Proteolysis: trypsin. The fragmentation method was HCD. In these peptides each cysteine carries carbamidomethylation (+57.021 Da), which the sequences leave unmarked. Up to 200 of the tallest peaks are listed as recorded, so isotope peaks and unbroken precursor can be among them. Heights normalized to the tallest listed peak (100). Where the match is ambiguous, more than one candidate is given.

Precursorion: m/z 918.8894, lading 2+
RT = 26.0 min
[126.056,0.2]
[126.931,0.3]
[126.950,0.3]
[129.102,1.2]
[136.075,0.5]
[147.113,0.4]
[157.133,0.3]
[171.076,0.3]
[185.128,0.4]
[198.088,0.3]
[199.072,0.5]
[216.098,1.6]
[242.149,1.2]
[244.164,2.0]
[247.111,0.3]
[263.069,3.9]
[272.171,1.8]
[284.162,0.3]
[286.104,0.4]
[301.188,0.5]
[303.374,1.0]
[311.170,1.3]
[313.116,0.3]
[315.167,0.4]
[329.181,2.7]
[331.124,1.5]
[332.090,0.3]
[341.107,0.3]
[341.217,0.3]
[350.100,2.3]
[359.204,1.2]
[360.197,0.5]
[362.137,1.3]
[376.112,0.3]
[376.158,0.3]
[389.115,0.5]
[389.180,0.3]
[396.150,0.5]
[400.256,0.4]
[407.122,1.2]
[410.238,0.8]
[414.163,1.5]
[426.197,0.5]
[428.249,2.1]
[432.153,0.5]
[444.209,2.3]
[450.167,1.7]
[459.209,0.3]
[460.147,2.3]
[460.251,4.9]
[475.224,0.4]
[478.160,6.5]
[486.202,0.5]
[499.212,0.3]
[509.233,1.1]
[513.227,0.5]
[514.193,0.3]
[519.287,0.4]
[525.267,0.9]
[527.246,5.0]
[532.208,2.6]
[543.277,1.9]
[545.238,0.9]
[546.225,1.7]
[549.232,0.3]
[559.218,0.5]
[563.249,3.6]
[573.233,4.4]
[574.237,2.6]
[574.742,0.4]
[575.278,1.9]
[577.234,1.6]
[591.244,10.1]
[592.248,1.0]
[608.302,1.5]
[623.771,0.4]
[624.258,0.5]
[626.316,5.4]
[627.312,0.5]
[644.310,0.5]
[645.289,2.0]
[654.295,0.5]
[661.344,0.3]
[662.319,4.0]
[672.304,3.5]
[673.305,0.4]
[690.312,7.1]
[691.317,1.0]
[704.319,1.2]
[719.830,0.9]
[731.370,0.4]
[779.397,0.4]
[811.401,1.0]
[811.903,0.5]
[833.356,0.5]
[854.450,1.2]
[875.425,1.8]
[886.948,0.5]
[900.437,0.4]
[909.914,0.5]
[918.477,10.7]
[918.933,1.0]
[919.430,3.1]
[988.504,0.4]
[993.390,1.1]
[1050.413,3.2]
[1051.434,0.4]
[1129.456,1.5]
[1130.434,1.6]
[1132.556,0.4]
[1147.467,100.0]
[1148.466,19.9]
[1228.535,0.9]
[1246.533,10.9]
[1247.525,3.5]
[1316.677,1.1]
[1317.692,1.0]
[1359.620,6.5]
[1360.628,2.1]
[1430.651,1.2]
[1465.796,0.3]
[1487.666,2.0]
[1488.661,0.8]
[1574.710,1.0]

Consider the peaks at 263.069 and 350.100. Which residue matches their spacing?
The spacing of 87.031 matches serine (S), whose residue mass is 87.032.

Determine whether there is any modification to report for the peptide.
Affirmative: oxidation on M1.

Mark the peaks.
y_2 +PR = 272.17, y_3 +S = 359.20, y_4 +T = 460.25, y_5 +D = 575.28, y_6 +E = 704.32, y_7 +E = 833.36, y_8 +C = 993.39, y_9 +G = 1050.41, y_10 +P = 1147.47, y_11 +V = 1246.53, y_11++ = 623.77, y_12 +L = 1359.62, y_13 +A = 1430.65, y_14 +G = 1487.67, y_15 +S = 1574.71, b_2 +M(ox)D = 263.07, b_3 +S = 350.10, b_4 +G = 407.12, b_5 +A = 478.16, b_6 +L = 591.24, b_7 +V = 690.31, y_10-H2O = 1129.46, y_10-NH3 = 1130.43, y_11-H2O = 1228.54, b_2-CH4SO = 199.07, b_3-CH4SO = 286.10, b_3-H2O = 332.09, b_4-H2O = 389.12, b_5-CH4SO = 414.16, b_5-H2O = 460.15, b_6-CH4SO = 527.25, b_6-H2O = 573.23, b_7-CH4SO = 626.32, b_7-H2O = 672.30, a_5 = 450.17, a_6 = 563.25, a_7 = 662.32, int(AL-CO) = 157.13, int(AL) = 185.13, int(SGA-H2O) = 198.09, int(SGA) = 216.10, int(GAL) = 242.15, int(SGAL) = 329.18, int(DSGA) = 331.12, int(GALV) = 341.22, b_6-H2O M+1 = 574.24, b_6 M+1 = 592.25, b_7-H2O M+1 = 673.31, b_7 M+1 = 691.32, y_10 M+1 = 1148.47, y_11 M+1 = 1247.53, y_12 M+1 = 1360.63, y_14 M+1 = 1488.66

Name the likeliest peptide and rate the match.
M(ox)DSGALVPGCEEDTSPR - 0.99

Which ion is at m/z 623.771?
It is y_11++ at m/z 623.771: the last 11 residues (VPGCEEDTSPR), charge 2+.

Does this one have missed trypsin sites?
No.